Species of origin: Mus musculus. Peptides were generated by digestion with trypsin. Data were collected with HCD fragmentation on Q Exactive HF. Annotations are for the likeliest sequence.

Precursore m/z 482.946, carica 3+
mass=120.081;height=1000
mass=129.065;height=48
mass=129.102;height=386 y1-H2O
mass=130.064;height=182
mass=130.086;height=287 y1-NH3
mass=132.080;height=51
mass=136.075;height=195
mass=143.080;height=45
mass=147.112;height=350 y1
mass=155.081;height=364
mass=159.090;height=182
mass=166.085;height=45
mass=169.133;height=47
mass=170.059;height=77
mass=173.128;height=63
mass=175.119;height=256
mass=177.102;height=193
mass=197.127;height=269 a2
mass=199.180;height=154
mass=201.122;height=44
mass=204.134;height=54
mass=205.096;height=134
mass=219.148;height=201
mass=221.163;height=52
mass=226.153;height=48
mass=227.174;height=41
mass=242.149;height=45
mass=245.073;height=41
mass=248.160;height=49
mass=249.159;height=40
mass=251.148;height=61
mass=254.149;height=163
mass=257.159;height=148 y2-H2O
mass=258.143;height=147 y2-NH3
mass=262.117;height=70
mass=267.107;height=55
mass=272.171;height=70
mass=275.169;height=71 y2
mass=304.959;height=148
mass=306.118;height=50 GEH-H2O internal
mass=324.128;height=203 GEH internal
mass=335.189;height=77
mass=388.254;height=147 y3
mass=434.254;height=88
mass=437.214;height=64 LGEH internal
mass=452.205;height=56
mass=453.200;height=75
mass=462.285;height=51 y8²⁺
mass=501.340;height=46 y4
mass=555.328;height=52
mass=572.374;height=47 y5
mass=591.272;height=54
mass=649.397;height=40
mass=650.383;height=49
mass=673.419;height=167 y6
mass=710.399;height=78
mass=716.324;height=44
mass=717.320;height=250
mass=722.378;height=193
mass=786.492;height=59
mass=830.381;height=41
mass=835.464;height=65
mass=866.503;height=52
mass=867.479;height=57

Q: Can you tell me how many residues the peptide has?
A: Length: 13 residues.

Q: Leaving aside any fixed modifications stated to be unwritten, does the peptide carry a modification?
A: Yep: cyclisation to pyroglutamate on the N-terminus.

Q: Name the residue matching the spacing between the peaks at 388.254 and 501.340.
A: Taking the difference yields 113.086, in agreement with leucine or isoleucine (L/I), residue mass 113.084.

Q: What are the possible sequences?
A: [Gln->pyro-Glu]-QLLGEHLTAILQK
Confidence: 0.99
Close rivals: none close

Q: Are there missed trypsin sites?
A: No, none.